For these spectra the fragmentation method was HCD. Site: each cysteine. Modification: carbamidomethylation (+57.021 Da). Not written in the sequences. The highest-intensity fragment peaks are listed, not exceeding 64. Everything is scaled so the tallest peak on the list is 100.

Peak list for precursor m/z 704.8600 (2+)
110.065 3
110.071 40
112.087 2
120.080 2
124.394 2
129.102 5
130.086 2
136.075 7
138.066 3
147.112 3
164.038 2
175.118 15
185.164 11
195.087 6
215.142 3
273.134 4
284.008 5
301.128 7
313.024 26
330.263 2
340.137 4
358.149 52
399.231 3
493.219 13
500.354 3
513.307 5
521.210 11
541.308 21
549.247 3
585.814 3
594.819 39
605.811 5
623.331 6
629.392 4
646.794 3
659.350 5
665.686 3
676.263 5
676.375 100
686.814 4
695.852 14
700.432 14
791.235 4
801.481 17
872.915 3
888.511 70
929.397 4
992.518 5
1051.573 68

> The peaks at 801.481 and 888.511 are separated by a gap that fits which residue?
The distance between the peaks is 87.030, which fits the residue mass of serine (S), 87.032.

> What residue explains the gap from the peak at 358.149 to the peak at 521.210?
The peaks are 163.061 apart, matching tyrosine (Y) with residue mass 163.063.

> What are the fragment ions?
175.118 = y1 +R | 500.354 = y4 +VLL | 629.392 = y5 +E | 700.432 = y6 +A | 801.481 = y7 +T | 888.511 = y8 +S | 1051.573 = y9 +Y | 594.819 = y10++ +H | 623.331 = y11++ +G | 358.149 = b3 +YGH | 521.210 = b4 +Y | 585.814 = y10-H2O++ | 340.137 = b3-H2O | 493.219 = a4 | 695.852 = parent-H2O++ | 195.087 = GH internal | 273.134 = HY-CO internal | 301.128 = HY internal | 110.071 = imm H | 112.087 = imm R-NH3 | 136.075 = imm Y

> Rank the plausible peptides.
1. YGHYSTAEVLLR, firm, 99%

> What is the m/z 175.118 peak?
The peak at m/z 175.118 is assigned to y1, which represents the last residue (R), charge 1+.